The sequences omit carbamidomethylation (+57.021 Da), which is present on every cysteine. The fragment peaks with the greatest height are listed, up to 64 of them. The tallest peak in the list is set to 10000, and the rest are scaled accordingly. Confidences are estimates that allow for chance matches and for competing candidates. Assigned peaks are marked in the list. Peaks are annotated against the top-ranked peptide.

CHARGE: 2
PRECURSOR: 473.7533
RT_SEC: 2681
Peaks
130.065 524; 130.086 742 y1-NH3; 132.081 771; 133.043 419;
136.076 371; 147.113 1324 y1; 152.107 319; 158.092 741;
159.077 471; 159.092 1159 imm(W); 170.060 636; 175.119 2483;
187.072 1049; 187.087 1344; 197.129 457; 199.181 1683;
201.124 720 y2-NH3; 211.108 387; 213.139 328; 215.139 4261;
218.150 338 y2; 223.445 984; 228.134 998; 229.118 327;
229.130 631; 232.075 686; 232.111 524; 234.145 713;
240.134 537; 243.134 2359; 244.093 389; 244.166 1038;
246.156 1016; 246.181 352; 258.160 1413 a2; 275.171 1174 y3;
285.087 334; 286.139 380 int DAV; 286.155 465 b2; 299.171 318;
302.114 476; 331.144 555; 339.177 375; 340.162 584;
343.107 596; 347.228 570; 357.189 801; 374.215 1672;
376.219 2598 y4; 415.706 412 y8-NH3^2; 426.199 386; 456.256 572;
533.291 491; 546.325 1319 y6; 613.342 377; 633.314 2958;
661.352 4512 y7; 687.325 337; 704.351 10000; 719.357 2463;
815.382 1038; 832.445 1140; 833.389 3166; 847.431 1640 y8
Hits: {"VWDAVTGAK": 0.99}
Chemical formula: C43H67N11O13
Theoretical neutral mass: 945.4920 Da
Explained intensity: 25%
Bond coverage: 7 of 8
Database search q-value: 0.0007
Order not shown by the fragments: A4-V5

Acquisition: Source species: Cajanus cajan. Proteins were digested with trypsin. Acquisition was done on Q Exactive HF.